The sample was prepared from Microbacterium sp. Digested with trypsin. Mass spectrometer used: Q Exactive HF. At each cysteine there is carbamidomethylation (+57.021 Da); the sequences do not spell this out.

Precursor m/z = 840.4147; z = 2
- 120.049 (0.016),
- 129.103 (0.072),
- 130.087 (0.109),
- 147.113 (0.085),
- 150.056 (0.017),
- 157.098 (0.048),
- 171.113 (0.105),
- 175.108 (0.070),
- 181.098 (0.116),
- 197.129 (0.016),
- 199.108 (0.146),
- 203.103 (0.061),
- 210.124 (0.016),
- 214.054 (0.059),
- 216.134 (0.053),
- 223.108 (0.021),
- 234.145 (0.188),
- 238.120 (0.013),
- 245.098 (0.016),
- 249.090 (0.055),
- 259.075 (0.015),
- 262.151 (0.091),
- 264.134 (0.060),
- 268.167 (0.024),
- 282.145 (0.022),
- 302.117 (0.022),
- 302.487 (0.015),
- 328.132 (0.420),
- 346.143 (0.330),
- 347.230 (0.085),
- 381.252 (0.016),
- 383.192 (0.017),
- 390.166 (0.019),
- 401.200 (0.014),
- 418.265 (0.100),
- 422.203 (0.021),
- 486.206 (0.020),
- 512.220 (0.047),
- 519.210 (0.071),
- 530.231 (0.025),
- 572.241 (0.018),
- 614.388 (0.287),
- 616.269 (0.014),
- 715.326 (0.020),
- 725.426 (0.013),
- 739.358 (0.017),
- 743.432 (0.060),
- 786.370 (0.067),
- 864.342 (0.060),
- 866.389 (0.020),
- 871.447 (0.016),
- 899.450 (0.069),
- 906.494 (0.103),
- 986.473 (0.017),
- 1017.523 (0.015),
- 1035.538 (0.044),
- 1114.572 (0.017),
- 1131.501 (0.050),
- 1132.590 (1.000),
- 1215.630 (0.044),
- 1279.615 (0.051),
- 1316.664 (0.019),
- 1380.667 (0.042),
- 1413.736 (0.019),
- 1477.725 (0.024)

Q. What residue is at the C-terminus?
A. Lysine, K.

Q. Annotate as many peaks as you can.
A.
- 147.113: y1
- 234.145: y2
- 347.230: y3
- 418.265: y4
- 614.388: y6
- 743.432: y7
- 906.494: y8
- 1035.538: y9
- 1132.590: y10
- 1279.615: y11
- 1380.667: y12
- 1477.725: y13
- 739.358: y13(2+)
- 203.103: b2
- 401.200: b4
- 129.103: y1-H2O
- 130.087: y1-NH3
- 216.134: y2-H2O
- 725.426: y7-H2O
- 1017.523: y9-H2O
- 1114.572: y10-H2O
- 1215.630: y11-CH4SO
- 1413.736: y13-CH4SO
- 282.145: b3-H2O
- 383.192: b4-H2O
- 530.231: b5-H2O
- 175.108: a2
- 171.113: internal VA
- 181.098: internal TP-H2O
- 197.129: internal PV
- 199.108: internal TP
- 249.090: internal TM(+15.99)
- 268.167: internal PVA
- 328.132: internal PTM(+15.99)-H2O
- 346.143: internal PTM(+15.99)
- 381.252: internal PVAL
- 390.166: internal PEY
- 519.210: internal PEYE
- 572.241: internal PTM(+15.99)PE
- 715.326: internal PEYEPV

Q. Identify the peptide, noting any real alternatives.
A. TTPTM(+15.99)PEYEPVALSK
Confidence in the match: 99%
Other candidates: -

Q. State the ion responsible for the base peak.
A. The peak at m/z 1132.590 is y10: the last 10 residues (PEYEPVALSK), charge 1+.

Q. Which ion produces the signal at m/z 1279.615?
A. You are looking at y11 at m/z 1279.615, which corresponds to the last 11 residues (MPEYEPVALSK), charge 1+.

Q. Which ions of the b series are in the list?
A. b2 and b4.

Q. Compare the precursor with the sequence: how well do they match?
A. The expected m/z is 840.4135, making the error +1.5 ppm.